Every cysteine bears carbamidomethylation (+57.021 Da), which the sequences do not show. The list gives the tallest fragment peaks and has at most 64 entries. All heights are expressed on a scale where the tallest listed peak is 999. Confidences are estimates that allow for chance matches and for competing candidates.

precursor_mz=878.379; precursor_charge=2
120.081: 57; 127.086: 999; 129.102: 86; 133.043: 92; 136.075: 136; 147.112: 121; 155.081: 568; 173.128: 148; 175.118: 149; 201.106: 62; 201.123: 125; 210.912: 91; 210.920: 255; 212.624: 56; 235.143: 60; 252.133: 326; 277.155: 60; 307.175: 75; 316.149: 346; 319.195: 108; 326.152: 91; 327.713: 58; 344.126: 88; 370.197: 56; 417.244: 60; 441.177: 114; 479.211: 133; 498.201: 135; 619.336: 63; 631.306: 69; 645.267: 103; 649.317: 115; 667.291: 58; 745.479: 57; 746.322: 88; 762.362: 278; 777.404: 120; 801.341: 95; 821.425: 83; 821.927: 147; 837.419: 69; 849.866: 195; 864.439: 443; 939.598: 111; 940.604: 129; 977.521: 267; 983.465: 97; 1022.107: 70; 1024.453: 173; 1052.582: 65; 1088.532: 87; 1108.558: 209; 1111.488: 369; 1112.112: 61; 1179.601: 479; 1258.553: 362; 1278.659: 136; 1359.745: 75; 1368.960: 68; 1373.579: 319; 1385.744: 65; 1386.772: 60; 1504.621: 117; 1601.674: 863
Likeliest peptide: GPPMDFSFDSEELER, probability 99%
Formula: C76H110N18O28S | Monoisotopic mass: 1754.7458 Da | Cleavages seen: 10 of 14 | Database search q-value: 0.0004 | Protein match: GRIP and coiled-coil domain-containing protein 2-like (LOC116301995, A0A6P8IJG5)
Labelled peaks:
* 120.081 = immonium F
* 127.086 = a2
* 155.081 = b2
* 175.118 = y1
* 252.133 = b3
* 326.152 = internal PPM
* 344.126 = internal PMD
* 417.244 = y3
* 441.177 = internal PPMD
* 498.201 = b5
* 645.267 = b6
* 762.362 = y6
* 801.341 = y13++
* 849.866 = y14++
* 1024.453 = y8
* 1111.488 = y9
* 1258.553 = y10
* 1373.579 = y11
* 1504.621 = y12
* 1601.674 = y13

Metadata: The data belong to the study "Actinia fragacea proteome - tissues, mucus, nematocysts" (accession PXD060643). Sample species: Actinia fragacea. Conditions of this sample: material: nematocysts; extract: SDT buffer protein extract, trypsin digest. The enzyme used for digestion was trypsin. The mass spectrometer used for acquisition was Q Exactive HF.